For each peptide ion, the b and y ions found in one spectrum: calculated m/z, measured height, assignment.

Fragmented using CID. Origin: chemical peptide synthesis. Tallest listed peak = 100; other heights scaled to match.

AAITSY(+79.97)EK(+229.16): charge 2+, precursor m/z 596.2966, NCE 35
256.166 6 b3
357.213 15 b4
376.276 22 y1
418.194 13 y4^2
444.245 4 b5
468.717 100 y5^2
505.318 26 y2
525.260 47 y6^2
560.778 5 y7^2
687.275 6 b6
748.348 27 y3
816.318 7 b7
835.380 40 y4
936.428 37 y5

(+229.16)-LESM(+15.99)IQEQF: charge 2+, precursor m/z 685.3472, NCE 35
294.145 12 y2
343.254 4 b1
423.187 10 y3
472.297 14 b2
551.246 15 y4
559.329 4 b3
664.330 10 y5
706.364 23 b4
811.365 1 y6
819.448 70 b5
898.398 5 y7
947.507 100 b6
1027.440 3 y8
1076.550 46 b7
1204.608 1 b8

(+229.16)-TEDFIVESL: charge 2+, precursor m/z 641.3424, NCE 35
219.134 8 y2
331.218 4 b1
348.177 7 y3
447.245 8 y4
560.329 4 y5
575.287 100 b3
707.397 1 y6
722.356 4 b4
835.440 22 b5
934.508 31 b6
951.467 6 y8
1063.551 23 b7
1150.583 2 b8